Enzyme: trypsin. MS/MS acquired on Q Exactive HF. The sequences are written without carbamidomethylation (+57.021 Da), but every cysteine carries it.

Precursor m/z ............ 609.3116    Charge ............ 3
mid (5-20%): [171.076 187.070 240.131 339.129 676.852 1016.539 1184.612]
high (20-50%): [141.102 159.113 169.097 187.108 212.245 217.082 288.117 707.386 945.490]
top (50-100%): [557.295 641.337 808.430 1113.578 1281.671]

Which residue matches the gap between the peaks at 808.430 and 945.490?
gap=137.060; residue=histidine (H); residue mass=137.059

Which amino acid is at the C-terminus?
Arginine (R)

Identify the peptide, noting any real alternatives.
VSTDAAPAPAHTFSQGIR
Reliability: very strong

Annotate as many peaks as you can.
y6 707.386; y7 808.430; y8 945.490; y9 1016.539; y10 1113.578; y10^2 557.295; y11 1184.612; y12 1281.671; y12^2 641.337; y13^2 676.852; b2 187.108; b2-H2O 169.097; a2 159.113; DA internal 187.070; TD internal 217.082; TDA internal 288.117

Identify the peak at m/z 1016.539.
The peak at m/z 1016.539 is the ion y9, which here means the last 9 residues (AHTFSQGIR), charge 1+.